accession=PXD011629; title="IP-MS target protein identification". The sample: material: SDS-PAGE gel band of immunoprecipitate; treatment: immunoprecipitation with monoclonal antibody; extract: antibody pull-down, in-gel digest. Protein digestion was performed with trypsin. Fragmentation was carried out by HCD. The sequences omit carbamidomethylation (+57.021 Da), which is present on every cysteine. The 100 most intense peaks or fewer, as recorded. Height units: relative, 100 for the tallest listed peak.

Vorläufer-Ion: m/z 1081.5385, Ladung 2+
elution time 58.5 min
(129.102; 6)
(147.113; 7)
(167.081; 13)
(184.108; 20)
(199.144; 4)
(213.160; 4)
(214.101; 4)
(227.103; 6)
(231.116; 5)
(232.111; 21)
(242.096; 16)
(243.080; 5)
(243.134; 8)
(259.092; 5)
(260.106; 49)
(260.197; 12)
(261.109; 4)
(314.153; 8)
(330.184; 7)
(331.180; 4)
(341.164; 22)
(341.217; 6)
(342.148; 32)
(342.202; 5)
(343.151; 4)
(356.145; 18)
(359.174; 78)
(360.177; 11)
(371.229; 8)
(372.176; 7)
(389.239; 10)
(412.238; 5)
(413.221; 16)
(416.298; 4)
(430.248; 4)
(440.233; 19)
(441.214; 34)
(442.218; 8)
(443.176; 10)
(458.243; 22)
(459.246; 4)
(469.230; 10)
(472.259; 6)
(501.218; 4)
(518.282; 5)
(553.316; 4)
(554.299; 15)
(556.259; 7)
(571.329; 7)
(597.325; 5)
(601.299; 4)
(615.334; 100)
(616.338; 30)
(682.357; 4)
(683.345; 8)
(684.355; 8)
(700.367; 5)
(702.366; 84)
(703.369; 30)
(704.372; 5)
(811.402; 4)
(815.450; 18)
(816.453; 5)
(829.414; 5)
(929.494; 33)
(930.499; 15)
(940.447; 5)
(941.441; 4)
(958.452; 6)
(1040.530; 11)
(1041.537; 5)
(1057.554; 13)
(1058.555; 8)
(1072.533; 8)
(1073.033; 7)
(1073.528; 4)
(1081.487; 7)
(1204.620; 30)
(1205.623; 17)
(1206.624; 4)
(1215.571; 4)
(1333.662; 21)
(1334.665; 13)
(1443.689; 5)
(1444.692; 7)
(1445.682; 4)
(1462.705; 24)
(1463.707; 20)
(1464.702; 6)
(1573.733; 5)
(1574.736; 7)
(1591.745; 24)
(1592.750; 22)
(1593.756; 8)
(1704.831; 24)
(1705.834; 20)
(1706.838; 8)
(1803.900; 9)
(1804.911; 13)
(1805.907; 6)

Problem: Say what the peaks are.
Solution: 147.113 y1+ +K, 260.197 y2+ +L, 389.239 y3+ +E, 518.282 y4+ +E, 615.334 y5+ +P, 702.366 y6+ +S, 815.450 y7+ +I, 929.494 y8+ +N, 1057.554 y9+ +Q, 1204.620 y10+ +F, 1333.662 y11+ +E, 1462.705 y12+ +E, 1591.745 y13+ +E, 1704.831 y14+ +L, 1803.900 y15+ +V, 260.106 b2+ +QM, 359.174 b3+ +V, 458.243 b4+ +V, 571.329 b5+ +L, 700.367 b6+ +E, 829.414 b7+ +E, 958.452 b8+ +E, 129.102 y1-H2O+, 371.229 y3-H2O+, 597.325 y5-H2O+, 1040.530 y9-NH3+, 1444.692 y12-H2O+, 1573.733 y13-H2O+, 242.096 b2-H2O+, 243.080 b2-NH3+, 341.164 b3-H2O+, 342.148 b3-NH3+, 440.233 b4-H2O+, 441.214 b4-NH3+, 553.316 b5-H2O+, 554.299 b5-NH3+, 682.357 b6-H2O+, 683.345 b6-NH3+, 811.402 b7-H2O+, 940.447 b8-H2O+, 1215.571 b10-H2O+, 1443.689 b12-NH3+, 232.111 a2+, 331.180 a3+, 430.248 a4+, 1072.533 prec-H2O++, 199.144 internal VV, 213.160 internal VL, 227.103 internal PE, 231.116 internal MV, 243.134 internal LE, 259.092 internal EE, 330.184 internal MVV, 342.202 internal VLE, 356.145 internal PEE, 372.176 internal LEE, 443.176 internal SPEE, 469.230 internal PEEL, 501.218 internal LEEE, 261.109 b2+ isotope, 343.151 b3-NH3+ isotope, 360.177 b3+ isotope, 442.218 b4-NH3+ isotope, 459.246 b4+ isotope, 616.338 y5+ isotope, 703.369 y6+ isotope, 704.372 y6+ 2nd isotope, 816.453 y7+ isotope, 930.499 y8+ isotope, 1041.537 y9-NH3+ isotope, 1058.555 y9+ isotope, 1073.033 prec-H2O++ isotope, 1073.528 prec-H2O++ 2nd isotope, 1205.623 y10+ isotope, 1206.624 y10+ 2nd isotope, 1334.665 y11+ isotope, 1463.707 y12+ isotope, 1464.702 y12+ 2nd isotope, 1574.736 y13-H2O+ isotope, 1592.750 y13+ isotope, 1593.756 y13+ 2nd isotope, 1705.834 y14+ isotope, 1706.838 y14+ 2nd isotope, 1804.911 y15+ isotope, 1805.907 y15+ 2nd isotope

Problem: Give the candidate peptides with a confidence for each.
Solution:
- QMVVLEEEFQNISPEELK	99%

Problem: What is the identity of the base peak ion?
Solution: The m/z 615.334 peak is y5+, meaning the last 5 residues (PEELK), charge 1+.